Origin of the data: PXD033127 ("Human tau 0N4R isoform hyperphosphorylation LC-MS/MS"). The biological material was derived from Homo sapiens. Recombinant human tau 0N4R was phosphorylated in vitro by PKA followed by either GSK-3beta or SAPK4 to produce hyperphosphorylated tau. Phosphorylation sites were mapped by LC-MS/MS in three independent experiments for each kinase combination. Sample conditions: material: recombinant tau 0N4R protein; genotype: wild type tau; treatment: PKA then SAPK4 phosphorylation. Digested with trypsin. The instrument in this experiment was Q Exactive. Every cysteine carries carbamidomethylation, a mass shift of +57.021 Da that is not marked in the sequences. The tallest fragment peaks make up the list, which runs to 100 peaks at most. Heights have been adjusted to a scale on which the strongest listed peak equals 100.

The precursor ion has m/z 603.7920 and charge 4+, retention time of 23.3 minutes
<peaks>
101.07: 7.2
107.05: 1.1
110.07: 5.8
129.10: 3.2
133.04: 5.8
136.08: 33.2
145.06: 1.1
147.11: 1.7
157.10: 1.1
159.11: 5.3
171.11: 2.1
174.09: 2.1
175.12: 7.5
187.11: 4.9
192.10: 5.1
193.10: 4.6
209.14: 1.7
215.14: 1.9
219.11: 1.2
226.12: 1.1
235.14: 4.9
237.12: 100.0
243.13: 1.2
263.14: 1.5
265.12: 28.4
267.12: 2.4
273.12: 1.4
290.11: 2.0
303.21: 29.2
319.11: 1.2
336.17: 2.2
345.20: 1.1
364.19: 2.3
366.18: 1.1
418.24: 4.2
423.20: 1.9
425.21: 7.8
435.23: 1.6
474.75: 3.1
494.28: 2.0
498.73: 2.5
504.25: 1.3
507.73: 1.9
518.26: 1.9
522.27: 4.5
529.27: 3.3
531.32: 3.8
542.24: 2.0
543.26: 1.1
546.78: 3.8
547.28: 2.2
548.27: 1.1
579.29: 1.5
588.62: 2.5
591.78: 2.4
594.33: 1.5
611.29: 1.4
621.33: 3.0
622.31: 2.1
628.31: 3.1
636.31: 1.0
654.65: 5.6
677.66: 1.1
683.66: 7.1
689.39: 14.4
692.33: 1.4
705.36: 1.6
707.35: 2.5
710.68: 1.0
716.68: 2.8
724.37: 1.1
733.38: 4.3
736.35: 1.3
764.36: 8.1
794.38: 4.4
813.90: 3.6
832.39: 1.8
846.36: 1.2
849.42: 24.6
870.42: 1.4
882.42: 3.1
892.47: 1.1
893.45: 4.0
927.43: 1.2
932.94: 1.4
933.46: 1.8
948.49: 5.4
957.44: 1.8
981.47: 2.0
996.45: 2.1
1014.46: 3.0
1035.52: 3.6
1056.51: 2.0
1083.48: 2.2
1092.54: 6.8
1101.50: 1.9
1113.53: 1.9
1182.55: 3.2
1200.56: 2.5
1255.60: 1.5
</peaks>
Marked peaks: {"a(2)": 237.12, "immonium Y": 136.08, "y(2)": 303.21, "b(2)": 265.12, "y(7)": 849.42, "y(6)": 689.39, "y(15)^2+": 764.36, "y(7)^2+": 425.21, "y(1)": 175.12, "y(20)^3+": 683.66, "y(10)": 1092.54, "immonium H": 110.07, "immonium C(cam)": 133.04, "y(19)^3+": 654.65, "y(8)": 948.49, "int(VS-CO)": 159.11, "int(VS)": 187.11, "int(YV-CO)": 235.14, "y(3)": 418.24, "y(10)^2+": 546.78, "y(4)": 531.32, "y(16)^2+": 813.90, "y(9)": 1035.52, "int(VG-CO)": 129.10, "y(11)^2+": 628.31, "y(8)^2+": 474.75, "y(17)^2+": 882.42, "y(21)^3+": 716.68, "y(17)^3+": 588.62, "b(3)": 364.19, "int(PTH)": 336.17, "y(18)^3+": 622.31, "y(19)^2+": 981.47, "y(9)^2+": 518.26, "int(SPTH)": 423.20, "y(7)-NH3": 832.39, "int(PTHV)": 435.23, "y(11)": 1255.60, "int(YV)": 263.14, "b(12)^2+": 579.29, "y(13)^2+": 692.33, "int(GSGA)": 273.12, "int(CSA)": 319.11, "y(6)^2+": 345.20, "int(GS)": 145.06, "b(5)": 548.27, "int(VG)": 157.10}
Assignment: TYVSPTHVGSGAYGSVCSAIDKR, good, 90%
PTMs: only the fixed ones; Formula: C103H162N30O35S; Error: -6.2 ppm; Intensity explained: 76%; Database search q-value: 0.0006; Protein: Mitogen-activated protein kinase 13 (MAPK13, O15264); Stretches of unproven order: T1-Y2, G9-S10, G11-A12, S18-A19